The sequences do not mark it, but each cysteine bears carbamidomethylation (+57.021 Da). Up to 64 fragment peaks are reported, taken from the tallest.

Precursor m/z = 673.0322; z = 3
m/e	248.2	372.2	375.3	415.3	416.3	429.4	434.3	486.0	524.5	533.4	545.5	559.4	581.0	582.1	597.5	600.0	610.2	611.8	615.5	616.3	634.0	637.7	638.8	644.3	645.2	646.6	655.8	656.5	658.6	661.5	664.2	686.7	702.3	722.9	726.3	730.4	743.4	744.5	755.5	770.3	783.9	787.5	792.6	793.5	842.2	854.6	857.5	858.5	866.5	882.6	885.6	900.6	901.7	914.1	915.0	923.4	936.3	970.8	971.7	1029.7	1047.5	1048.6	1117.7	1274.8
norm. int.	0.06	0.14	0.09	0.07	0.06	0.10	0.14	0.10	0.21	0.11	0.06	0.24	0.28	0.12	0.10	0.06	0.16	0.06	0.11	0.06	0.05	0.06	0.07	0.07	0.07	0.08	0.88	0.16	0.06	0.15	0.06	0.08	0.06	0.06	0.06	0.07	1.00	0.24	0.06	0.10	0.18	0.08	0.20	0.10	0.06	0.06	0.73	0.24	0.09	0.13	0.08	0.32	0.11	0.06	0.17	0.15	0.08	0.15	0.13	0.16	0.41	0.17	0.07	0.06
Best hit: TALETVDGLFLNPLVGETK (near certain, 99%)
Mods: none
Elemental formula: C91H149N21O30
Mass error: -1.6 ppm
Matched intensity: 60%
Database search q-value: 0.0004
Protein: Sulfate adenylyltransferase (sat, O34764)
Organism: Bacillus subtilis
Annotation:
743.4: y7
857.5: y8
1047.5: b10
900.6: b9
581.0: b11++
559.4: y10++
744.5: y7 isotope
858.5: y8 isotope
524.5: b10++
792.6: b15++
1048.6: b10 isotope
923.4: y17++
372.2: y7++
434.3: y4
533.4: y5
901.7: b9 isotope
615.5: b6
597.5: b6-H2O
486.0: y9++
429.4: y8++
866.5: y16++
885.6: b17++
936.3: b18++
787.5: b8
644.3: y12++
730.4: b7
415.3: b4
1117.7: y10
914.1: y17-H2O++
248.2: y2
1274.8: b12

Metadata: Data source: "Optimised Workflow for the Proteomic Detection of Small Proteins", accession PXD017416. The sample originates from Bacillus subtilis subsp. subtilis str. 168. Digestion protease: trypsin. Note that fragmentation was by CID. Fragment tolerance: 0.5 m/z.